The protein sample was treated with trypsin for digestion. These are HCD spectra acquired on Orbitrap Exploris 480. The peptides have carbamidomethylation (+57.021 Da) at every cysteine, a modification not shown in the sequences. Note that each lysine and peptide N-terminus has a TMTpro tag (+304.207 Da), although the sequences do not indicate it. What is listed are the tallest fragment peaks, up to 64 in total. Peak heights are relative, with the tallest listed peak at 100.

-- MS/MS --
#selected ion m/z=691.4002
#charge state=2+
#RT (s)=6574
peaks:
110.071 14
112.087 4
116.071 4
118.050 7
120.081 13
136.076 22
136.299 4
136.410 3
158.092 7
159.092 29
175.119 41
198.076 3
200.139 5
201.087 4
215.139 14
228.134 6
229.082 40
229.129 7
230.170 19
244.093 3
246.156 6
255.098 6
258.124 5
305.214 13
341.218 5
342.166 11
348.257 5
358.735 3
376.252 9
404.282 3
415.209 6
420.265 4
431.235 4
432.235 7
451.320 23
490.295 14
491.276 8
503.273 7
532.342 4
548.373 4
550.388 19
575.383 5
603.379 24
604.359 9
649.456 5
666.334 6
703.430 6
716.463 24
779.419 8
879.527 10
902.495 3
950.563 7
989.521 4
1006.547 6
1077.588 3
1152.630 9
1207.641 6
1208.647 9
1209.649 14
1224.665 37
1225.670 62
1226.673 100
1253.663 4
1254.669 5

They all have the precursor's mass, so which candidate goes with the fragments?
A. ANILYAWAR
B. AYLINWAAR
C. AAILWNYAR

Option A. The b and y ion matches total 13 for A, 6 for B and 4 for C.

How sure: 99%
Peak assignments: {"112.087": "immonium R-17", "136.076": "immonium Y", "158.092": "y1-17", "159.092": "immonium W", "175.119": "y1", "229.129": "y2-17", "246.156": "y2", "305.214": "intact tag", "341.218": "NIL internal", "348.257": "a1", "376.252": "b1", "415.209": "y3-17", "432.235": "y3", "490.295": "b2", "503.273": "y4", "575.383": "a3", "603.379": "b3", "666.334": "y5", "716.463": "b4", "779.419": "y6", "879.527": "b5", "950.563": "b6", "989.521": "y8-17", "1006.547": "y8"}